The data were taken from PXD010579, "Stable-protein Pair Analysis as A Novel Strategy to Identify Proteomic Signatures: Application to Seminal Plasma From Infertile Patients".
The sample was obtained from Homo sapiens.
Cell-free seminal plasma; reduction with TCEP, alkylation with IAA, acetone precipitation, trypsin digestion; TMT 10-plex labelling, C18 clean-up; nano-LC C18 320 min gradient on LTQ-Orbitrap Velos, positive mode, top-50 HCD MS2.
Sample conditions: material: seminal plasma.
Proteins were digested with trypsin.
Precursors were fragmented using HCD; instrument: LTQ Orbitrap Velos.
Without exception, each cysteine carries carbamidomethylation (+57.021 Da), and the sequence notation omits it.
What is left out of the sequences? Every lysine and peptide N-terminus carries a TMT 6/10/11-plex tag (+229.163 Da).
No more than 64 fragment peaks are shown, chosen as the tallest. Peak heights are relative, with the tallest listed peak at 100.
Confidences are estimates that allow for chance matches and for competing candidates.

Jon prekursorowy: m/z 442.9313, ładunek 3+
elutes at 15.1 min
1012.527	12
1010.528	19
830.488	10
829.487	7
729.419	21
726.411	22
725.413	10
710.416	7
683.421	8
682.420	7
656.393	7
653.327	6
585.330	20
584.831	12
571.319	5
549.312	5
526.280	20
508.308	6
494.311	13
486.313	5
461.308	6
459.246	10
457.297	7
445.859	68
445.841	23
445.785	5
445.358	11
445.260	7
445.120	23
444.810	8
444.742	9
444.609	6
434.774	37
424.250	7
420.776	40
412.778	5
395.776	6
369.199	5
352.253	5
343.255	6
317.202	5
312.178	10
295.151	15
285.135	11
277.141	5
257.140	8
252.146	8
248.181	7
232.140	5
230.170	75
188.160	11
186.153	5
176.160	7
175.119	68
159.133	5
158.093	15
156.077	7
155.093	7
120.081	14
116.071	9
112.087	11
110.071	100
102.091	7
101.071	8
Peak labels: 175.119 = y1 +R; 312.178 = y2 +H; 459.246 = y3 +F; 653.327 = y5 +GH; 317.202 = b1 +S; 434.774 = b4^2 +KGH; 508.308 = b5^2 +F; 158.093 = y1-17; 295.151 = y2-17; 110.071 = Imm-H; 112.087 = Imm-R-17; 120.081 = Imm-F; 230.170 = whole tag
Putative peptide: SKGHFHR (almost certain, 98%)
Chemical formula: C54[13C]8H97N17[15N]2O13
Error: -0.1 ppm
Cleavages seen: 5 of 6
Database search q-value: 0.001
Protein match: Semenogelin-1 (SEMG1, P04279)
Species: Homo sapiens
Observed mass: 1325.772 Da